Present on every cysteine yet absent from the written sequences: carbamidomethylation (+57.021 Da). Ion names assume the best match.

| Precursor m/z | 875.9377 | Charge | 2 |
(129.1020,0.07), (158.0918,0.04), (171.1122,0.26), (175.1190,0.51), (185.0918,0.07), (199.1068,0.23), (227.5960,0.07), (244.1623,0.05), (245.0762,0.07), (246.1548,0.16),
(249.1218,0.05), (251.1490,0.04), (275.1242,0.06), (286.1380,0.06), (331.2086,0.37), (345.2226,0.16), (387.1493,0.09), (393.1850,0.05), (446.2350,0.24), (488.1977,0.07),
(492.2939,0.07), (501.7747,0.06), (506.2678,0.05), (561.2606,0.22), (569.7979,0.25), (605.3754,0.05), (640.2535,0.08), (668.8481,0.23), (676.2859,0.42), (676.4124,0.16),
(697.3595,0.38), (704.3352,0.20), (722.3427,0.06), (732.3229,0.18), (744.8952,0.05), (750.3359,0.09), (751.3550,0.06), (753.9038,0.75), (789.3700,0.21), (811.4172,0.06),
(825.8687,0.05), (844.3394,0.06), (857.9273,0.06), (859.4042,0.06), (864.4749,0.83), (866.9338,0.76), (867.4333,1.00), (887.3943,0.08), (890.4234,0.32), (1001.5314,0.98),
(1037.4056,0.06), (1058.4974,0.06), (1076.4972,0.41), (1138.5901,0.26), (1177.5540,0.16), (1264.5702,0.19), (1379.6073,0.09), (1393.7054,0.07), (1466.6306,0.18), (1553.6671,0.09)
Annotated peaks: 158.0918 = y1-NH3; 171.1122 = int LG; 175.1190 = y1; 199.1068 = int PT; 245.0762 = b2; 246.1548 = y2; 275.1242 = int HH; 286.1380 = int DLG; 345.2226 = y3; 393.1850 = int GPTH; 492.2939 = y4; 569.7979 = y10++; 605.3754 = y5; 668.8481 = y12++; 676.4124 = y6; 697.3595 = y13++; 722.3427 = a7; 732.3229 = b7-H2O; 744.8952 = y14-H2O++; 750.3359 = b7; 753.9038 = y14++; 811.4172 = y15++; 859.4042 = a8; 864.4749 = y8; 866.9338 = prec-H2O++; 867.4333 = prec-NH3++; 887.3943 = b8; 1001.5314 = y9; 1138.5901 = y10; 1393.7054 = y13
ID: EDLGPTHHGMALFVAR
Reliability: almost certain, 99%
Other contenders: none in contention
Modifications: none
Molecular formula: C77H119N23O22S
Calculated monoisotopic mass: 1749.8621 Da
Mass error: -0.7 ppm
Matched intensity: 66%
Protein: non-specific serine/threonine protein kinase (MXAN_2177, Q1DAC3)
Location: 55-70
Neutral mass: 1749.861 Da
Residues whose order the peaks leave open: P5-T6, G9-M10

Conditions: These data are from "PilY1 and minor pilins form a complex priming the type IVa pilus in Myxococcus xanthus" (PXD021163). The material is from Myxococcus xanthus DK 1622. The study asks how PilY1 and four minor pilins contribute to type IVa pilus extension in Myxococcus xanthus. Label-free proteomics was used on whole-cell extracts of cells grown on CTT agar and on pull-downs of tagged PilY1.3 or PilW3 against tagged GFP controls, to find interaction partners within the pilus machine. Conditions of this sample: strain: DK1622 derivative. The protein sample was treated with trypsin for digestion. The experiment used Q Exactive as its mass spectrometer.